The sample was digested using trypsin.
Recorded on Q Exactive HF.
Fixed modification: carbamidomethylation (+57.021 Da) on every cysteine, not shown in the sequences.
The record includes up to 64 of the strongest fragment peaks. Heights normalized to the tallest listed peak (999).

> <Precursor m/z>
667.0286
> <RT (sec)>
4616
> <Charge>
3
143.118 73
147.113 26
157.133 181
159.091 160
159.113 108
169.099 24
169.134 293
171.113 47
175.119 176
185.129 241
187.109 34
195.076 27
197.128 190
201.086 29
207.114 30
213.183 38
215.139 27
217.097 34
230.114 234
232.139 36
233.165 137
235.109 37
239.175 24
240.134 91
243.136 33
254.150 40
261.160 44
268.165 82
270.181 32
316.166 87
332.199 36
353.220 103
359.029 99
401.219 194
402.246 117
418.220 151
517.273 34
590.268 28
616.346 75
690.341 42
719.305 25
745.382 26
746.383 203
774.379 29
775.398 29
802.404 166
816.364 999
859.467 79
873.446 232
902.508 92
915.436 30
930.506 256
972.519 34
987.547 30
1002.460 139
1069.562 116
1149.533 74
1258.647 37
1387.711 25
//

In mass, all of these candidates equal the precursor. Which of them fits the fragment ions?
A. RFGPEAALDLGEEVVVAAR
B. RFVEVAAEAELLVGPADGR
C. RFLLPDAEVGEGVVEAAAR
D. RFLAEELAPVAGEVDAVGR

D, namely RFLAEELAPVAGEVDAVGR. Count the b and y ions that match: 1 for A, 2 for B, 3 for C and 13 for D.

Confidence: 0.99
Peak labels: y1 = 175.119, y2 = 232.139, APV internal = 268.165, y4 = 402.246, y5 = 517.273, y6 = 616.346, y7 = 745.382, b6 = 746.383, y8 = 802.404, b7 = 859.467, y9 = 873.446, a8 = 902.508, b8 = 930.506, y10 = 972.519, y11 = 1069.562
Another precursor seems to contribute: ALFSVPEGDGWR [z=2] - b2 = 185.129, b3 = 332.199, y3 = 418.220, y5 = 590.268, y7 = 816.364, y8 = 915.436, y9 = 1002.460, y10 = 1149.533